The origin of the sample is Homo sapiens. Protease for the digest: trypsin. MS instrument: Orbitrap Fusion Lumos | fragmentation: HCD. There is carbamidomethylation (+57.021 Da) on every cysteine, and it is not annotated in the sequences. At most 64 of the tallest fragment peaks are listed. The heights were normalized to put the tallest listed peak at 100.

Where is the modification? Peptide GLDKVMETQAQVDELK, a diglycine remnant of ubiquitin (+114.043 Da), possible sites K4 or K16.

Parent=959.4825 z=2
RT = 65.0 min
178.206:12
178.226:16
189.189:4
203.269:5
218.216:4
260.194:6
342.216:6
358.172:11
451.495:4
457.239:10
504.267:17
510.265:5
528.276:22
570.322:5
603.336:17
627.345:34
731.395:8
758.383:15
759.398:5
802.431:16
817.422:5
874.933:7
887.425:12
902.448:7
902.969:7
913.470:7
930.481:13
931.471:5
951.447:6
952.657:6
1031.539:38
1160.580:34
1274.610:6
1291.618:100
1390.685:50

Placement on K4 fits y9 at 1031.539, y11 at 1291.618 and y12 at 1390.685; placement on K16 does not. The modification lies on K4, hence GLDK(+114.04)VMETQAQVDELK.

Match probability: 99%
Labelled peaks:
260.194	y2
342.216	int K(+114.04)V
358.172	int DK(+114.04)
457.239	y8-NH3²⁺
504.267	y4
510.265	b4-H2O
528.276	b4
570.322	int LDK(+114.04)V
603.336	y5
627.345	b5
731.395	y6
758.383	b6
802.431	y7
887.425	b7
913.470	y8-NH3
930.481	y8
1031.539	y9
1160.580	y10
1291.618	y11
1390.685	y12